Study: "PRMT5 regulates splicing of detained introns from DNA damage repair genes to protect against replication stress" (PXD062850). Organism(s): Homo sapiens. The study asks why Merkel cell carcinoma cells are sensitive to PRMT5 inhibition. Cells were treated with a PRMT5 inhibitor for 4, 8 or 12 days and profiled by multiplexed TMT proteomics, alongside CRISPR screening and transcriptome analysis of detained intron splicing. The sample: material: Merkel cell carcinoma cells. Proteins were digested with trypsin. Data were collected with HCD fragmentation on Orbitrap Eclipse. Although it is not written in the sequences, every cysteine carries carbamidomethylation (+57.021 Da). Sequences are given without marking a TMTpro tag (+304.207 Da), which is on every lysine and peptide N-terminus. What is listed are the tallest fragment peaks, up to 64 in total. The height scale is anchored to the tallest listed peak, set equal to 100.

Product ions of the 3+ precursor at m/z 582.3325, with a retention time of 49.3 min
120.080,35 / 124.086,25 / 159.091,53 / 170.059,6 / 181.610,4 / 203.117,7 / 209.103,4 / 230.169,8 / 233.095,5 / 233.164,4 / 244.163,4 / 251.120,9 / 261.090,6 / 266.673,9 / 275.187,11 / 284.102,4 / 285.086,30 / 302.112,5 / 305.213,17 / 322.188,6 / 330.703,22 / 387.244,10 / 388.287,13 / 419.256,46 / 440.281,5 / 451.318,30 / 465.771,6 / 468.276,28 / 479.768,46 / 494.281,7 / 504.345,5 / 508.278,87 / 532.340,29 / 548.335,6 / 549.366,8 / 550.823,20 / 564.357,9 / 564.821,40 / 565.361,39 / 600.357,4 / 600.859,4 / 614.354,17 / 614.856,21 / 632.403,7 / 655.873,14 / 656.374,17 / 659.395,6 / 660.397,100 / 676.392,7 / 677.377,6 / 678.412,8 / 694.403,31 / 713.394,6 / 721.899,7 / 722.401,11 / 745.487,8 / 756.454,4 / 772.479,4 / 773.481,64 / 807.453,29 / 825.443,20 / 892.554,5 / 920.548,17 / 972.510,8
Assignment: NLQLFMENK, 0.99
Modifications: only the fixed ones; Chemical formula: C66[13C]14H131N15[15N]4O21S; Calculated mass: 1743.9839 Da; Matched intensity: 44%; Bonds covered: 8 of 8; Measured neutral mass: 1743.976 Da
Annotated peaks:
- 120.080: immonium F
- 233.095: ME-CO internal
- 261.090: ME internal
- 305.213: whole tag
- 419.256: b(1)
- 451.318: y(1)
- 504.345: a(2)
- 532.340: b(2)
- 548.335: y(2)-NH3
- 565.361: y(2)
- 632.403: a(3)
- 660.397: b(3)
- 676.392: y(3)-H2O
- 677.377: y(3)-NH3
- 694.403: y(3)
- 745.487: a(4)
- 756.454: b(4)-NH3
- 773.481: b(4)
- 825.443: y(4)
- 892.554: a(5)
- 920.548: b(5)
- 972.510: y(5)